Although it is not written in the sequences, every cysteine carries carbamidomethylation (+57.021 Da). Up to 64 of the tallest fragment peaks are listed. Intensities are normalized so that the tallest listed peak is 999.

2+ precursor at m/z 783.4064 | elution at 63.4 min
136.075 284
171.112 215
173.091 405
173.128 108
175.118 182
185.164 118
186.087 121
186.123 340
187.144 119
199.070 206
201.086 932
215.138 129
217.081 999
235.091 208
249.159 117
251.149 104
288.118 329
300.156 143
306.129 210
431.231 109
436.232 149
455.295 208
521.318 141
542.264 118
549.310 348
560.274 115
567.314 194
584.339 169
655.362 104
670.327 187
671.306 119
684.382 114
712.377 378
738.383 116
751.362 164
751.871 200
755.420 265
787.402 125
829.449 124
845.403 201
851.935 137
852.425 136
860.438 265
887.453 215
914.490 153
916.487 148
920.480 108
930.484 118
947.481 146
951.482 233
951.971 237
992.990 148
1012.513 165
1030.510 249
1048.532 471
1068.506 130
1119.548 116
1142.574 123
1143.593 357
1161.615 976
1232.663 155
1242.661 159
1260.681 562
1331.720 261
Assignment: GKIGVEEFSTLVAES - 99%
Modified residues: none; Molecular formula: C69H112N16O25; Calculated mass: 1564.7985 Da; Cleavages seen: 9 of 14; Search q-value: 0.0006; From protein: Parvalbumin alpha (Pvalb, P32848); Location: 96-110; Measured neutral mass: 1564.798 Da; Order not shown by the fragments: G1-K2, I3-V5, E7-F8, E14-S15
What each peak is: 171.11 = int(IG); 173.09 = int(AE-CO); 186.12 = b2; 187.14 = int(TL-CO); 201.09 = int(AE); 215.14 = int(TL); 217.08 = y2-H2O; 235.09 = y2; 288.12 = y3-H2O; 300.16 = int(VAE); 306.13 = y3; 455.30 = b5; 567.31 = b6-NH3; 584.34 = b6; 860.44 = b8; 947.48 = b9; 1030.51 = b10-H2O; 1048.53 = b10; 1143.59 = b11-H2O; 1161.62 = b11; 1242.66 = b12-H2O; 1260.68 = b12; 1331.72 = b13

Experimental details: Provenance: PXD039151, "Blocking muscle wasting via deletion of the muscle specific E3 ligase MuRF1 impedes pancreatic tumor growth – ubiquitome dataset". Sample source (organism): Mus musculus. Digestion was done with trypsin. Fragment spectra were generated by HCD and measured on Orbitrap Fusion Lumos.